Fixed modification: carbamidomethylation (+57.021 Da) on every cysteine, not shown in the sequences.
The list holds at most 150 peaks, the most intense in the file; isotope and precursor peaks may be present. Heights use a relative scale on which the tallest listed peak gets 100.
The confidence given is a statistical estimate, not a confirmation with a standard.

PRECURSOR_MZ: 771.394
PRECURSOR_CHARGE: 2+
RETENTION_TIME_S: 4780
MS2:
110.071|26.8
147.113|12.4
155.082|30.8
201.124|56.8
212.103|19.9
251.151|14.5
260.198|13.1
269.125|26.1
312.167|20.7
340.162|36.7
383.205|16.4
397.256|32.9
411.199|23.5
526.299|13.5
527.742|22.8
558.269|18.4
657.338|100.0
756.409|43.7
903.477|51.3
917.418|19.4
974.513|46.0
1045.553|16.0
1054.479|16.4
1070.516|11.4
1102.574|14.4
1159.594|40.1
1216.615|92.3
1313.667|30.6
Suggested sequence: DLPGGGAAFVMEHLK (high)
Molecular formula: C69H108N18O20S
Backbone bonds with an ion: 13 of 14
Source protein: Fructosamine-3-kinase (FN3K, Q9H479)
Order not shown by the fragments: D1-L2
Matched peaks: 110.071 = imm. H | 147.113 = y1 | 155.082 = int(PG) | 201.124 = a2 | 212.103 = int(PGG) | 251.151 = int(HL) | 260.198 = y2 | 269.125 = int(PGGG) | 340.162 = int(PGGGA) | 397.256 = y3 | 411.199 = int(PGGGAA) | 526.299 = y4 | 657.338 = y5 | 756.409 = y6 | 903.477 = y7 | 974.513 = y8 | 1045.553 = y9 | 1102.574 = y10 | 1159.594 = y11 | 1216.615 = y12 | 1313.667 = y13

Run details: Species sampled: Homo sapiens. Recorded for this sample: clinical group: histologically normal; time: adult; material: frontal cortex; extract: basic reversed-phase peptide fractionation; method: basic reversed-phase fractionation, LTQ Orbitrap Elite; fraction: 03. How were the ions fragmented? By HCD.